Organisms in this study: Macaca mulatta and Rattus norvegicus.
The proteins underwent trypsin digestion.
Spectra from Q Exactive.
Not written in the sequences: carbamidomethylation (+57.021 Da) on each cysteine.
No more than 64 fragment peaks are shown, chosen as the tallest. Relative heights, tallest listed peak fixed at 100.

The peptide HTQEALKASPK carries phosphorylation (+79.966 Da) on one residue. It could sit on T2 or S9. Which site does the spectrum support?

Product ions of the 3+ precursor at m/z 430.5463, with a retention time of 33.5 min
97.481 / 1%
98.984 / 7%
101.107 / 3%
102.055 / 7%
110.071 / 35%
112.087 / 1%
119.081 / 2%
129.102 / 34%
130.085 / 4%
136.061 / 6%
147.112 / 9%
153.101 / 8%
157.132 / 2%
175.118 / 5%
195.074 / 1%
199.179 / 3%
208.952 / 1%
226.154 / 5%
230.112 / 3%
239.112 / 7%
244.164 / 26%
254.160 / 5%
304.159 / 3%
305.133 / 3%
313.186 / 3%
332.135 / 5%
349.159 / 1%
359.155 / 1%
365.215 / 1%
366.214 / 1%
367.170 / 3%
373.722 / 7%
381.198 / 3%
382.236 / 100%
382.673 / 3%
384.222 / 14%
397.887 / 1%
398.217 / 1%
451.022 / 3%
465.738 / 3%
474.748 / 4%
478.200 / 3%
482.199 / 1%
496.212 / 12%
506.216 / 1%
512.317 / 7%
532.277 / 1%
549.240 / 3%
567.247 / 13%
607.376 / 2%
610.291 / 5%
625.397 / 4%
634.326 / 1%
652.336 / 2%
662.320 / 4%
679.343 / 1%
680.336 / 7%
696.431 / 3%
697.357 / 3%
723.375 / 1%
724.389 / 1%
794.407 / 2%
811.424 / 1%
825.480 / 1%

Take b2 at 239.112, b4 at 496.212 and b5 at 567.247: this evidence fits S9 and not T2. The modification is assigned to S9: HTQEALKAS[Phospho]PK.

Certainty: 0.99
Peak labels: immonium K (101.107); immonium E (102.055); immonium H (110.071); y1-H2O (129.102); y1-NH3 (130.085); y1 (147.112); y2-H2O (226.154); int. TQ (230.112); b2 (239.112); y2 (244.164); y3-H3PO4 (313.186); b3-H2O (349.159); int. TQE (359.155); b3 (367.170); y4-H3PO4 (384.222); precursor-H3PO4+++ (397.887); precursor-H3PO4+++ isotope (398.217); b9-H3PO4++ (474.748); b4-H2O (478.200); y4 (482.199); b4 (496.212); y5-H3PO4 (512.317); b5-H2O (549.240); b5 (567.247); y5 (610.291); y6-H3PO4 (625.397); a6 (652.336); b6-H2O (662.320); b6 (680.336); y7-H3PO4 (696.431); y6 (723.375); y7 (794.407); y8-H3PO4 (825.480)